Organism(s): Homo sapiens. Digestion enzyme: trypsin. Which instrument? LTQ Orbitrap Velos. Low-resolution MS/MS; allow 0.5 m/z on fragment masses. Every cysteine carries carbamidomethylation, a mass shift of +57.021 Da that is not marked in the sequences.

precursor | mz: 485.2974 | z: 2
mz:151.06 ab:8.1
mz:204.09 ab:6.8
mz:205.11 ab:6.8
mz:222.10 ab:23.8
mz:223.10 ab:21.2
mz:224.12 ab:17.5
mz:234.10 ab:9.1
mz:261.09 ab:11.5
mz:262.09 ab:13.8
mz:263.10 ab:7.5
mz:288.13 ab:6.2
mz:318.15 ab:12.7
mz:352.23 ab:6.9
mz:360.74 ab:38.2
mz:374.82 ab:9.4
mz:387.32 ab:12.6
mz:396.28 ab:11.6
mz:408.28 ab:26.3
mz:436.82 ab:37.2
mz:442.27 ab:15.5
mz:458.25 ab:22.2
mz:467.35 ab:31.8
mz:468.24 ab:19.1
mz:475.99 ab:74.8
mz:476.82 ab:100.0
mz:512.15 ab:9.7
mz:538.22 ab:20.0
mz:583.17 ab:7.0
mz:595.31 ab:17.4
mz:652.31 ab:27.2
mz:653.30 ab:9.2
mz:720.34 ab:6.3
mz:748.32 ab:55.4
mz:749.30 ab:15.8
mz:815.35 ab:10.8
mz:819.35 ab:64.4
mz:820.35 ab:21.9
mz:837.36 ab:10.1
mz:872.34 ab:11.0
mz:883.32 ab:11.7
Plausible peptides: {"NFR(+6.02)NPLAK(+4.03)": 0.99}
Chemical formula: C37[13C]6H66[2H]4N14O11
Calculated monoisotopic mass: 968.5801 Da
Precursor mass error: +0.2 ppm
Bonds covered: 4 of 7
Source protein: Alpha-enolase (ENO1, P06733)
Protein positions: 427-434
Taxon: Homo sapiens
Measured neutral mass: 968.580 Da
Order not shown by the fragments: N1-F2, R3-N4, P5-L6
Assigned peaks: {"151.06": "y1", "204.09": "y2-H2O", "205.11": "y2-NH3", "222.10": "y2", "234.10": "a2", "262.09": "b2", "318.15": "y3-NH3 or b5 2+", "374.82": "b6 2+", "396.28": "a3", "475.99": "precursor-H2O 2+", "538.22": "b4", "720.34": "a6", "748.32": "b6", "749.30": "b6 M+1", "819.35": "b7", "820.35": "b7 M+1"}